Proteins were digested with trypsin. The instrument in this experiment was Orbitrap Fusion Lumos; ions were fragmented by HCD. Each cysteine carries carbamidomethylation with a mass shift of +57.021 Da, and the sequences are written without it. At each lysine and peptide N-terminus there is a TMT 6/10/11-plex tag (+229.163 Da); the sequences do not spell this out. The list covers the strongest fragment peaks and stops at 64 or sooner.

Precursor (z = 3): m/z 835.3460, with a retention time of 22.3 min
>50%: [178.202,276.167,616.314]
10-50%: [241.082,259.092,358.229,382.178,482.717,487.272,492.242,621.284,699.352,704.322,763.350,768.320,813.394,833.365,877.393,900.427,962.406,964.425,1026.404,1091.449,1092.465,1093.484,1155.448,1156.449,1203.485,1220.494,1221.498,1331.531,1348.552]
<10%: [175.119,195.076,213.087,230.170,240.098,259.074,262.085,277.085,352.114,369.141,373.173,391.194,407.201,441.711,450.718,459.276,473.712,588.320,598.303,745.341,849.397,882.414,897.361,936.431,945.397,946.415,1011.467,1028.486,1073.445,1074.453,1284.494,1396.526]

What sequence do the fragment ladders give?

In neutral form, the 3+ precursor at m/z 835.3460 has a mass of 2503.016 Da.

From the C-terminus, the y series, with water plus one proton (19.018) as its origin:
y1 175.119: +156.101 = R
y2 276.167: +101.048 = T
y3 391.194: +115.027 = D
y4 492.242: +101.048 = T
y5 621.284: +129.042 = E
y6 768.320: +147.036 = M(+15.99)
y7 897.361: +129.041 = E
y8 1026.404: +129.043 = E
y9 1155.448: +129.044 = E
y10 1284.494: +129.046 = E
From the last y ion to the intact peptide (MH+): 1219.53 = residues left unassigned

b ladder (N-terminus first), start = proton (1.007):
b1 358.229: +357.222 = Q with the terminal +229.16
b2 487.272: +129.043 = E
b3 616.314: +129.042 = E
b4 763.350: +147.036 = M(+15.99)
b5 877.393: +114.043 = N
b6 964.425: +87.032 = S

The complement of y 1284.494 lies 256.11 from b 964.425: tentatively Q + Q

Putting the steps together: QEEM(ox)NS<gap 256.11>EEEEM(ox)ETDTR. This is not a full sequence.

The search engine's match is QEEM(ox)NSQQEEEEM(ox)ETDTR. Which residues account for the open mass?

QQ weighs 256.117, for the gap of 256.11.
Peptide mass: 2503.017 Da (calculated).

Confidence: 99%
Ion assignments: y1 = 175.119 | whole tag = 230.170 | internal-EE-H2O = 241.082 | internal-EM(ox)-H2O = 259.074 | internal-EE = 259.092 | internal-M(ox)N = 262.085 | y2 = 276.167 | internal-EM(ox) = 277.085 | b1 = 358.229 | y3 = 391.194 | a2 = 459.276 | b2 = 487.272 | y4 = 492.242 | a3 = 588.320 | b3-H2O = 598.303 | b3 = 616.314 | y5 = 621.284 | b4-CH4SO = 699.352 | y6-CH4SO = 704.322 | b4-H2O = 745.341 | b4 = 763.350 | y6 = 768.320 | b5-CH4SO = 813.394 | y7-CH4SO = 833.365 | a5 = 849.397 | b5 = 877.393 | y7 = 897.361 | b6-CH4SO = 900.427 | a6 = 936.431 | b6-H2O = 946.415 | y8-CH4SO = 962.406 | b6 = 964.425 | y8 = 1026.404 | b7-CH4SO = 1028.486 | y9-CH4SO = 1091.449 | y9 = 1155.448 | y9 iso1 = 1156.449 | y10-CH4SO = 1220.494 | y10-CH4SO iso1 = 1221.498 | y10 = 1284.494 | y11-CH4SO = 1348.552